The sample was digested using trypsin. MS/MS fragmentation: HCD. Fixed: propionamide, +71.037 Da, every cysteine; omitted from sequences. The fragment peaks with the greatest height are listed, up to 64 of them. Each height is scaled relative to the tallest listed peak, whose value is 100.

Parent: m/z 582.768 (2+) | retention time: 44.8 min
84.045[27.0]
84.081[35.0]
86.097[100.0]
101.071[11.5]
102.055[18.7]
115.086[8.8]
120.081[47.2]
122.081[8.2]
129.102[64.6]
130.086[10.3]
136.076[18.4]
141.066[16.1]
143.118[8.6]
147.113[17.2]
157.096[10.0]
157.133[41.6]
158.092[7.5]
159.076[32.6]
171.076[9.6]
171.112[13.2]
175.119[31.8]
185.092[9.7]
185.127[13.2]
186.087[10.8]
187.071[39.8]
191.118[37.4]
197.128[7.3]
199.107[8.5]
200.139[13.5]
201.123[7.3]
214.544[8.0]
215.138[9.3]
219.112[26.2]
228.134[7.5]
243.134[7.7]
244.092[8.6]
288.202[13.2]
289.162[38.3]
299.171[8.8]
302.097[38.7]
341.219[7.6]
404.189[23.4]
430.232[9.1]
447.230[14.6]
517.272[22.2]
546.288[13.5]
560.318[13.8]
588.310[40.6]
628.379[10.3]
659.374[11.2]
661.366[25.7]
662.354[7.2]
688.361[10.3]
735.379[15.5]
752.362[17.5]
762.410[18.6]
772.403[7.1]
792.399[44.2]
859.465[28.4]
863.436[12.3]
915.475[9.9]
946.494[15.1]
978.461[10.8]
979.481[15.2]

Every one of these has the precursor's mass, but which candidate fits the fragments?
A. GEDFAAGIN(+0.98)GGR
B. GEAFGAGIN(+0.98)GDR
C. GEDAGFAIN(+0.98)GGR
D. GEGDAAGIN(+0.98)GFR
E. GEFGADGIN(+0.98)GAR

Option C, GEDAGFAIN(+0.98)GGR.

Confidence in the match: 0.99
Ion assignments: 175.12 = y1, 289.16 = y3, 404.19 = y4, 517.27 = y5, 588.31 = y6, 735.38 = y7, 792.40 = y8, 863.44 = y9, 978.46 = y10, 187.07 = b2, 302.10 = b3, 158.09 = y1-NH3, 159.08 = a2, 157.13 = int AI-CO, 185.13 = int AI, 191.12 = int FA-CO, 219.11 = int FA, 244.09 = int DAG, 84.05 = imm(E-H2O), 86.10 = imm(L/I), 102.06 = imm(E), 120.08 = imm(F)